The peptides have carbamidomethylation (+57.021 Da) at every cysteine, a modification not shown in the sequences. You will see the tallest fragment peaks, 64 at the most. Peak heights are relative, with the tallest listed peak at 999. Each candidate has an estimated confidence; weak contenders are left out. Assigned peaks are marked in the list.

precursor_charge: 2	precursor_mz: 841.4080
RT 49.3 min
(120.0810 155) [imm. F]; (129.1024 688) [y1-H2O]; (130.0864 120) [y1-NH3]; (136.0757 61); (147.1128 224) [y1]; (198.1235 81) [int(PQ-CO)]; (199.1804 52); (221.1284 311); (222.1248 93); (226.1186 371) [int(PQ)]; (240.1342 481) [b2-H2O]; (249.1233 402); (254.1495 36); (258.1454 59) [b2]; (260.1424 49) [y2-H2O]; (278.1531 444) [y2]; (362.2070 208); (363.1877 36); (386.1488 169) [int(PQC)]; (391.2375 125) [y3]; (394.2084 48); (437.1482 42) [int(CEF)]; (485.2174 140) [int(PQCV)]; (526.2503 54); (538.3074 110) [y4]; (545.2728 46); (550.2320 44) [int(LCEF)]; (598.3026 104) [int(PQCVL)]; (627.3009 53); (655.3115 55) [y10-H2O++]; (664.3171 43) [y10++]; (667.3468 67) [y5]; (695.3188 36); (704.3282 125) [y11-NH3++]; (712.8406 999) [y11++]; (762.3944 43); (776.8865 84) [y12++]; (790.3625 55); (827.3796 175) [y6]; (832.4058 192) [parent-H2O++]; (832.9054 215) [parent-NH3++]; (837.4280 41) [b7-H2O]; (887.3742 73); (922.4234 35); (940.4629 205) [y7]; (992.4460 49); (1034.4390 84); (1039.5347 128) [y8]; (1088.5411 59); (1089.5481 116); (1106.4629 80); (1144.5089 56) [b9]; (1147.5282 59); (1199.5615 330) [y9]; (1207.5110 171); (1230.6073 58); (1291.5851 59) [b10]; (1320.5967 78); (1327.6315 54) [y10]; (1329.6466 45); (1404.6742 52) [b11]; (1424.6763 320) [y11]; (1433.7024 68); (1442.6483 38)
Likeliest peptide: EKPQCVLCEFIMK - firm, 99%
Calculated monoisotopic mass: 1680.8038 Da
Precursor mass error: -1.4 ppm
Explained intensity: 72%
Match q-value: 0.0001
Taxon: Psylliodes chrysocephalus
Observed mass: 1680.801 Da
Residues whose order the peaks leave open: none

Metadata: Taxonomy: Psylliodes chrysocephalus. Recorded for this sample: material: whole body, adult females (pool of 4). Protease used: trypsin. The measurements used Q Exactive as the mass spectrometer and HCD for fragmentation.